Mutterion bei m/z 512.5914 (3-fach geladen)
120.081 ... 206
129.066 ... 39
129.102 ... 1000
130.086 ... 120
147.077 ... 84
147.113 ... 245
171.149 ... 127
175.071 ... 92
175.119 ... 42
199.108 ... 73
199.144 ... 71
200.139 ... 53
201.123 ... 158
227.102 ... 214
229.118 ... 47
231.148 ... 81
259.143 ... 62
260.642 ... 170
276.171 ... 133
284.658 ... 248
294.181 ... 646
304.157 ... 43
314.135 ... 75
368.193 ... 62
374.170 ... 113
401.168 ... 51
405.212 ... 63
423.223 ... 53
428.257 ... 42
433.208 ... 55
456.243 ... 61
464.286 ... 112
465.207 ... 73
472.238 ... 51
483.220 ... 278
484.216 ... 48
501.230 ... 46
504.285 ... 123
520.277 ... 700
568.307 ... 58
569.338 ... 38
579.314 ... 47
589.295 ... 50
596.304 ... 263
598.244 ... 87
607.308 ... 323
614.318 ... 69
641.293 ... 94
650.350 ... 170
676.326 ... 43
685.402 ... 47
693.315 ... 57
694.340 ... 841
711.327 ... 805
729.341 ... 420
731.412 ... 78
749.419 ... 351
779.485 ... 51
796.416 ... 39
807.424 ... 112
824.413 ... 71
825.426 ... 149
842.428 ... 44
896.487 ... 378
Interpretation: EGAKDIDISSPEFK
Certainty: 0.99
Modified residues: none | Molecular formula: C67H106N16O25 | Calculated mass: 1534.7515 Da | Measured neutral mass: 1534.752 Da | Residues whose order the peaks leave open: E1-D5
Annotation: immonium F (120.081) | internal GA (129.066) | y1-H2O (129.102) | y1-NH3 (130.086) | internal SS-CO (147.077) | y1 (147.113) | internal SS (175.071) | internal PE-CO (199.108) | internal AK (200.139) | internal IS (201.123) | internal PE (227.102) | internal DI (229.118) | y4++ (260.642) | y2 (294.181) | y5++ (304.157) | internal SPE (314.135) | b4-H2O (368.193) | internal PEF (374.170) | internal SSPE (401.168) | y3-H2O (405.212) | y3 (423.223) | internal KDID (472.238) | b5-H2O (483.220) | b5 (501.230) | y4 (520.277) | y5-H2O (589.295) | b6-H2O (596.304) | y5 (607.308) | b6 (614.318) | y6-H2O (676.326) | y6 (694.340) | b7-H2O (711.327) | b7 (729.341) | y7 (807.424) | b8-H2O (824.413) | b8 (842.428)
Looks chimeric with: KFVADGIFK (2+, m/z 512.80): b2 (276.171) | y4 (464.286) | y5 (579.314) | y6 (650.350) | b7 (731.412) | y7 (749.419) | y8 (896.487)

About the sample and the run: The study's record names Homo sapiens and Mus musculus. The protease here was trypsin. Spectrometer: Q Exactive.